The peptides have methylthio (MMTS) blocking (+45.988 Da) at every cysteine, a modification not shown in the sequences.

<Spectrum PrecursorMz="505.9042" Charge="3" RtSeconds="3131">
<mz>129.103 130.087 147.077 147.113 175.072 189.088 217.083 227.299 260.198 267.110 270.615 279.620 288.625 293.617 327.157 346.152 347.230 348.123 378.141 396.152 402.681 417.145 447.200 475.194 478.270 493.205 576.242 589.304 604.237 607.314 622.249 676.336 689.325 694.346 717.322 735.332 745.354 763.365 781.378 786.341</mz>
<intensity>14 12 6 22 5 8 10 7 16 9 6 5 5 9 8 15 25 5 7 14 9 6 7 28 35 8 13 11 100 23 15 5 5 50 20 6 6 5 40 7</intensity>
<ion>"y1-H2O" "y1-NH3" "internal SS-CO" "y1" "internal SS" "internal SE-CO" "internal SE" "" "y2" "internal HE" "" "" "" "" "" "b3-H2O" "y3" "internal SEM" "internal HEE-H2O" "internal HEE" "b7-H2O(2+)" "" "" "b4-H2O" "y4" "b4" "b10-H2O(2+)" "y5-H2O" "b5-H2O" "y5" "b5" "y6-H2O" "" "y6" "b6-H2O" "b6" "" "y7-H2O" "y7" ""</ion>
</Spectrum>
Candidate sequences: {"EPHEELSSEMSLK": "99%"}
Formula: C63H102N16O25S
Calculated monoisotopic mass: 1514.6923 Da
Precursor error: -1.0 ppm
Matched intensity: 88%
Backbone bonds with an ion: 9 of 12
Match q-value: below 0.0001
Precursor neutral mass: 1514.691 Da

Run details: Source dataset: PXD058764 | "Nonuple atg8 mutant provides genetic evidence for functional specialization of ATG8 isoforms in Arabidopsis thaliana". Sample: Arabidopsis thaliana. Experimental condition: strain: Col-0; material: seedlings, 7-day-old; extract: streptavidin pull-down of biotinylated proteins, on-bead trypsin digest. For digestion, trypsin was used. The mass spectrometer used was Orbitrap Exploris 480, with HCD as the fragmentation method.